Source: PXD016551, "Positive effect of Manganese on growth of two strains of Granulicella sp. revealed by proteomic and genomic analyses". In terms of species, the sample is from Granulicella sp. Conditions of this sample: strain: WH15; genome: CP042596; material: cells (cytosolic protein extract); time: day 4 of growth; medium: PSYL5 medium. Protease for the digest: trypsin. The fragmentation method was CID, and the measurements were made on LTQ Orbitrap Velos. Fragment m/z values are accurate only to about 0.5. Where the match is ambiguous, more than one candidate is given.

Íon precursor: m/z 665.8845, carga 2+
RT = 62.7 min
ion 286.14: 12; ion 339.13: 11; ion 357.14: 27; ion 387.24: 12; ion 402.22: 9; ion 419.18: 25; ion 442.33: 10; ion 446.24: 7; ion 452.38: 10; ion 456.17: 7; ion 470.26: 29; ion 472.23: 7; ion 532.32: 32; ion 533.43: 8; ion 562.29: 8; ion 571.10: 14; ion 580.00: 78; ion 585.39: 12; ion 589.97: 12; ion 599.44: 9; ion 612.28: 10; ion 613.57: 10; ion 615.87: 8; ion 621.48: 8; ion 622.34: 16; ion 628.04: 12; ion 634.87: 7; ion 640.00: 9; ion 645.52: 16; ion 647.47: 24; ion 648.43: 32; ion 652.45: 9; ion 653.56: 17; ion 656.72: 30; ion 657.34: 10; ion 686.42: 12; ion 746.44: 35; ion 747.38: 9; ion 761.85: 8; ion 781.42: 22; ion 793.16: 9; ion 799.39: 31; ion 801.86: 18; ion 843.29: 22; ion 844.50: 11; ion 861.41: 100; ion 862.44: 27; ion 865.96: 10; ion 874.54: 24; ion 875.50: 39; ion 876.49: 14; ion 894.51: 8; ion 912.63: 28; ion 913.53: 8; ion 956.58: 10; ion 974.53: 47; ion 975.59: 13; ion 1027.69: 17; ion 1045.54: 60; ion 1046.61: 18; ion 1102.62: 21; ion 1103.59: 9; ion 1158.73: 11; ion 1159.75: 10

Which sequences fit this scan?
TAIALDTIINSAK
Posterior probability: 99%

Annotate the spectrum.
y4 419.18; y5 +I 532.32; y7 +TI 746.44; y8 +D 861.41; y9 +L 974.53; y10 +A 1045.54; y11 +I 1158.73; y11++ 580.00; b3 +TAI 286.14; b4 +A 357.14; b5 +L 470.26; b6 +D 585.39; b7 +T 686.42; b8 +I 799.39; b9 +I 912.63; b4-H2O 339.13; b8-H2O 781.42; b9-H2O 894.51; a5 442.33; precursor-H2O++ 656.72; y5 M+1 533.43; y7 M+1 747.38; y8 M+1 862.44; b9 M+1 913.53; y9 M+1 975.59; y10 M+1 1046.61; y11 M+1 1159.75

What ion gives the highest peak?
m/z 861.41 is labelled y8, which refers to the last 8 residues (DTIINSAK), charge 1+.